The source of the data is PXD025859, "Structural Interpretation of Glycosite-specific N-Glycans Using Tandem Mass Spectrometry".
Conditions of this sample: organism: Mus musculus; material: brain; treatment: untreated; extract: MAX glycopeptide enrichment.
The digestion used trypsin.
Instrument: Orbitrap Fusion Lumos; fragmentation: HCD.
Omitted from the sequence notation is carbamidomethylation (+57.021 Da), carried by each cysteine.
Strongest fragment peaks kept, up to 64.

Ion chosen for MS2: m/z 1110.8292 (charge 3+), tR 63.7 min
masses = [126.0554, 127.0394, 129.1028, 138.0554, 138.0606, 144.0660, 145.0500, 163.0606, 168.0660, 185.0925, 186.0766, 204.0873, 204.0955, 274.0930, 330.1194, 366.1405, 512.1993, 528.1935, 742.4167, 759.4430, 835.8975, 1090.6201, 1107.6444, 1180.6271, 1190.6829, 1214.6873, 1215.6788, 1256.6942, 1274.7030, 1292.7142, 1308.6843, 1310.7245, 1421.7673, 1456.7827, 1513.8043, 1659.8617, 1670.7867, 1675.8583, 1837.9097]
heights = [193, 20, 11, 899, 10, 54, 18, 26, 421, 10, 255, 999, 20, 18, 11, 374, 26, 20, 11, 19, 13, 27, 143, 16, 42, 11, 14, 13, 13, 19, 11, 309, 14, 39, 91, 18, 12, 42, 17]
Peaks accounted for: no ion series assigned
Hits: none found